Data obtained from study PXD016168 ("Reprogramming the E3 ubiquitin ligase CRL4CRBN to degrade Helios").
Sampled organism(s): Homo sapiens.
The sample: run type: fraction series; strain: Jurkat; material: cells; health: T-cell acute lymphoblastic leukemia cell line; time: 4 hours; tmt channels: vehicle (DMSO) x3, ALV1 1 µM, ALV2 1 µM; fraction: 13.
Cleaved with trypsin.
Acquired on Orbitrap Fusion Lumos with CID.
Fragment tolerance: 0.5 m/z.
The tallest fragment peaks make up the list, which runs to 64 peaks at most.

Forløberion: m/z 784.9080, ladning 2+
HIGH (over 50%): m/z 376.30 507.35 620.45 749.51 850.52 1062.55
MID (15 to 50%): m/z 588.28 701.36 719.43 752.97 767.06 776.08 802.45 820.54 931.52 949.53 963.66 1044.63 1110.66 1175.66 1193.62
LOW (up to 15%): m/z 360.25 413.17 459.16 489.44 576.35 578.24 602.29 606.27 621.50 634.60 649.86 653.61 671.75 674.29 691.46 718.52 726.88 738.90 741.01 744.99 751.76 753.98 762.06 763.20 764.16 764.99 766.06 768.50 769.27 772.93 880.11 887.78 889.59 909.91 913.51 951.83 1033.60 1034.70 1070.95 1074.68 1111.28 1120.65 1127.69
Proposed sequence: EDDVFLTELMK[+229.1629] [99%]
Modifications: a TMT 6/10/11-plex tag on K11
Molecular formula: C67[13C]4H114N13[15N]O23S
Precursor error: +0.5 ppm
Matched intensity: 69%
Backbone bonds with an ion: 8 of 10
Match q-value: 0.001
Organism: Homo sapiens
Residues whose order the peaks leave open: E1-D3
Peak identities: 376.30 y1 | 507.35 y2 | 620.45 y3 | 749.51 y4 | 850.52 y5 | 963.66 y6 | 1110.66 y7 | 360.25 b3 | 459.16 b4 | 606.27 b5 | 719.43 b6 | 820.54 b7 | 949.53 b8 | 1062.55 b9 | 1193.62 b10 | 489.44 y2-H2O | 588.28 b5-H2O | 701.36 b6-H2O | 802.45 b7-H2O | 931.52 b8-H2O | 1044.63 b9-H2O | 1175.66 b10-H2O | 776.08 precursor-H2O²⁺ | 621.50 y3 M+1